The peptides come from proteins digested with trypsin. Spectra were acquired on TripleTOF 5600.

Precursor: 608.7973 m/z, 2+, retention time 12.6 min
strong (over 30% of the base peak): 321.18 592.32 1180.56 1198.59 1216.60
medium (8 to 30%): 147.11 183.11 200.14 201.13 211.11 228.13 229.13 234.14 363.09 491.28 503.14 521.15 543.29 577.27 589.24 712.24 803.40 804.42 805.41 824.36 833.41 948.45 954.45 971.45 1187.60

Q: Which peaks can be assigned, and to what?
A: 234.14 (y2); 321.18 (y3); 491.28 (y5); 592.32 (y6); 804.42 (y8)

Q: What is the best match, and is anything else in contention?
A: QM[Oxidation]HPDTGISSK
Probability correct: 98%

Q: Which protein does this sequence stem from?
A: Core Histone H2A/H2B/H3 domain-containing protein (H2bc22, Q8C622), residues 48 to 58.

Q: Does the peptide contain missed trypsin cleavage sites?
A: Missed cleavages: none.

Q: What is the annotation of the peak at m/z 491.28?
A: m/z 491.28: y5, the last 5 residues (GISSK), charge 1+.

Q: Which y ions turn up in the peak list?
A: y2, y3, y5, y6 and y8.